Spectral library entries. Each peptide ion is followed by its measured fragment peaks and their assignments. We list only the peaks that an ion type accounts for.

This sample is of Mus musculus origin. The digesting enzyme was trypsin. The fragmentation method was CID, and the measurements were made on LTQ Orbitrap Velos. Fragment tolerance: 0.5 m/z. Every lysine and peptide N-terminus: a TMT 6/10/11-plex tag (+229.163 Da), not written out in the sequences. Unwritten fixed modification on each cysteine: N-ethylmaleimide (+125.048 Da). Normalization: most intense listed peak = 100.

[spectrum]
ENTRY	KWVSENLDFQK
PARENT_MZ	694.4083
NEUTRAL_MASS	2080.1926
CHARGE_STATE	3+
376.26 (30) (y1)
387.38 (19) (b2++)
436.92 (32) (b3++)
487.33 (9) (y2-NH3)
504.34 (28) (y2)
545.04 (45) (b5++)
587.57 (14) (b1)
601.79 (51) (b6++)
651.37 (75) (y3)
652.37 (34) (y3 M+1)
658.67 (95) (b7++)
688.81 (63) (p-H2O+++)
715.83 (100) (b8++)
766.40 (53) (y4)
767.38 (26) (y4 M+1)
789.73 (44) (b9++)
853.79 (40) (b10++)
879.51 (12) (y5)
959.47 (10) (b4)
993.54 (11) (y6)
1209.58 (11) (y8)
Posterior probability: 0.99